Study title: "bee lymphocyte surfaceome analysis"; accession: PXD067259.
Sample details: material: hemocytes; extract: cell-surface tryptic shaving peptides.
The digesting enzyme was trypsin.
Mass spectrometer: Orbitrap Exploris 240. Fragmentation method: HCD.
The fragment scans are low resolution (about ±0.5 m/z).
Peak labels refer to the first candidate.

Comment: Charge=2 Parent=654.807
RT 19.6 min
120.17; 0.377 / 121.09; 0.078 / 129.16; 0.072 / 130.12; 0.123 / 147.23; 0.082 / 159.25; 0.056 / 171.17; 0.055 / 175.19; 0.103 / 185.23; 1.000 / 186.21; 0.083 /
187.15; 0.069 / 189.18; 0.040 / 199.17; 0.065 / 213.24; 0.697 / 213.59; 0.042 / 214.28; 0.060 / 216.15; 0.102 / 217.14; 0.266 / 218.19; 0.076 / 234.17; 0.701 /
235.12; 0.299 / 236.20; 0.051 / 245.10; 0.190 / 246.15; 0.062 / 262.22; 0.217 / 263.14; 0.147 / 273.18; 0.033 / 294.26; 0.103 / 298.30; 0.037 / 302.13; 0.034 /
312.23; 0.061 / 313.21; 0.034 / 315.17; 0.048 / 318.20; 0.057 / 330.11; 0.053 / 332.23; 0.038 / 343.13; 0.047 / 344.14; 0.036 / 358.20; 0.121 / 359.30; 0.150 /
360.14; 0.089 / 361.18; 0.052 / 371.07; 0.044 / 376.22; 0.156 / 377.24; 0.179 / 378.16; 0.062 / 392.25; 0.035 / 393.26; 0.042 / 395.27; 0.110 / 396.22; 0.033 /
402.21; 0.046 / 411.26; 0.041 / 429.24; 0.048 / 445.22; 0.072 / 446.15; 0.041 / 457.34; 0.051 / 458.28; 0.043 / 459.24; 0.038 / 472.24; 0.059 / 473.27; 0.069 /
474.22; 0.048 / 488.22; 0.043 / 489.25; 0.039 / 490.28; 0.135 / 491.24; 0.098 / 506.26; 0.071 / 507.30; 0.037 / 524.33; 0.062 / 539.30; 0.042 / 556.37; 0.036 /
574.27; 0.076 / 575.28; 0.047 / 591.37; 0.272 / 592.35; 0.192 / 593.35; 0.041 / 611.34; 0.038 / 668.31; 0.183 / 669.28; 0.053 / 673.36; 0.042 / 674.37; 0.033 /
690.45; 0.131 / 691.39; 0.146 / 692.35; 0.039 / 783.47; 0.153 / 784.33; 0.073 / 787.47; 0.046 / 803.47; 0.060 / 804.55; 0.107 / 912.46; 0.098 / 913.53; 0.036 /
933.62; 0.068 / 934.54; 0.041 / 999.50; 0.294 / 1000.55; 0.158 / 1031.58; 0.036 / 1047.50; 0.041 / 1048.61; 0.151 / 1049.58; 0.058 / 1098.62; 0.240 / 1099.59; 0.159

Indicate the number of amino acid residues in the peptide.
Residues: 11.

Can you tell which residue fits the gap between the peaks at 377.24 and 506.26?
Taking the difference yields 129.02, in agreement with glutamate (E), residue mass 129.04.

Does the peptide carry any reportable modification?
No, none to report.

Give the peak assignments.
y1 +K 147.23
y3 +ND 376.22
y4 +N 490.28
y5 +T 591.37
y6 +V 690.45
y7 +L 803.47
b3 +NFD 377.24
b4 +E 506.26
b8 933.62
y1-H2O 129.16
y1-NH3 130.12
y3-H2O 358.20
y4-NH3 473.27
y6-NH3 673.36
b4-H2O 488.22
a2 234.17
b2-NH3 or y2-NH3 245.10
y2 or b2 262.22
b3-H2O or y3-NH3 359.30
imm. F 120.17
b3 iso1 378.16
b8 iso1 934.54

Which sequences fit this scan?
{"NFDELVTNNDK": "99%"}

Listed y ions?
y1, y3, y4, y5, y6 and y7.

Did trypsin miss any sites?
Missed cleavages: none.

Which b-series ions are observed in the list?
b3, b4 and b8.